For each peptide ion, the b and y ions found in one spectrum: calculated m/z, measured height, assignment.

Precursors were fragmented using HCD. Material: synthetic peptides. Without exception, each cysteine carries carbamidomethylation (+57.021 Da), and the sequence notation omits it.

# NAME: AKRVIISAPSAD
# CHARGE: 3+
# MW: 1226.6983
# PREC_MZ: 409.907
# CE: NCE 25
Peak m/z | rel. int. | ion
:-: | :-: | :-:
1023.63 | 1.0 | b10
839.55 | 24.0 | b8
768.51 | 4.0 | b7
681.48 | 5.0 | b6
568.39 | 3.0 | b5
547.84 | 11.0 | b11++
512.32 | 30.0 | b10++
468.80 | 16.0 | b9++
420.28 | 27.0 | b8++
389.17 | 2.0 | y4
205.08 | 18.0 | y2
134.04 | 100.0 | y1

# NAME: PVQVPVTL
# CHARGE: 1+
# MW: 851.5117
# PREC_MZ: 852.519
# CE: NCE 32
Peak m/z | rel. int. | ion
:-: | :-: | :-:
721.42 | 2.0 | b7
620.38 | 3.0 | b6
528.34 | 4.0 | y5
521.31 | 4.0 | b5
429.27 | 22.0 | y4
424.26 | 29.0 | b4
325.19 | 100.0 | b3
233.15 | 7.0 | y2
197.13 | 19.0 | b2

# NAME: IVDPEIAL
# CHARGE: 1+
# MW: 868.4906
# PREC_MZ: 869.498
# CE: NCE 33
Peak m/z | rel. int. | ion
:-: | :-: | :-:
738.40 | 24.0 | b7
667.37 | 49.0 | b6
554.28 | 100.0 | b5
542.32 | 78.0 | y5
328.19 | 59.0 | b3
316.22 | 18.0 | y3
213.16 | 17.0 | b2
203.14 | 8.0 | y2